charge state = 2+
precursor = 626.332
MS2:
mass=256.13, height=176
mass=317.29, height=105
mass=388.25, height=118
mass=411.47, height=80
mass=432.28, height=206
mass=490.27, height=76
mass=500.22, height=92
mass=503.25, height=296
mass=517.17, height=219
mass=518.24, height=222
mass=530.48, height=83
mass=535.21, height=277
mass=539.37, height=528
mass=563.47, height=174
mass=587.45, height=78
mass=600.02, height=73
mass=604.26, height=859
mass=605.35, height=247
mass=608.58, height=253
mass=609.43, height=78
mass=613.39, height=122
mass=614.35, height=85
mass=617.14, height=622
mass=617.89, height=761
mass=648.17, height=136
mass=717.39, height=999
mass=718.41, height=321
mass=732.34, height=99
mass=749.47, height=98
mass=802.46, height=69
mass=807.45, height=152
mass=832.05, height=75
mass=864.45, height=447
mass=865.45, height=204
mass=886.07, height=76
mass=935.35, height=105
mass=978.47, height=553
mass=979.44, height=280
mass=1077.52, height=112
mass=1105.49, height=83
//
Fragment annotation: {"717.39": "y(7)", "604.26": "y(6)", "617.14": "parent-H2O++", "978.47": "y(9)", "539.37": "y(10)++", "864.45": "y(8)", "718.41": "y(7) M+1", "503.25": "y(5)", "979.44": "y(9) M+1", "535.21": "b(5)", "605.35": "y(6) M+1", "518.24": "b(5)-NH3", "517.17": "b(5)-H2O", "432.28": "y(4)", "865.45": "y(8) M+1", "256.13": "b(3)-H2O", "648.17": "b(6)", "388.25": "b(4)", "1077.52": "y(10)", "935.35": "b(9)", "317.29": "y(3)", "732.34": "b(7)-NH3", "749.47": "b(7)", "1105.49": "b(11)", "530.48": "y(10)-H2O++", "802.46": "b(8)-H2O"}
Plausible peptides:
1) SSVNFLTADGLK	very high
Chemical formula: C55H90N14O19; Monoisotopic mass: 1250.6507 Da; Explained intensity: 77%; Bond coverage: 9 of 11; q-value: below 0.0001; Order not fixed by the main ion series: G10-L11

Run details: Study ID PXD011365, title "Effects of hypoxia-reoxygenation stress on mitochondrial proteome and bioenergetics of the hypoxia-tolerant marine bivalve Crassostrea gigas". The sample under study is from Magallana gigas. Sample conditions: material: gill mitochondria; extract: phosphoprotein-enriched mitochondrial proteins. Protease: trypsin. Low-resolution MS/MS; allow 0.5 m/z on fragment masses.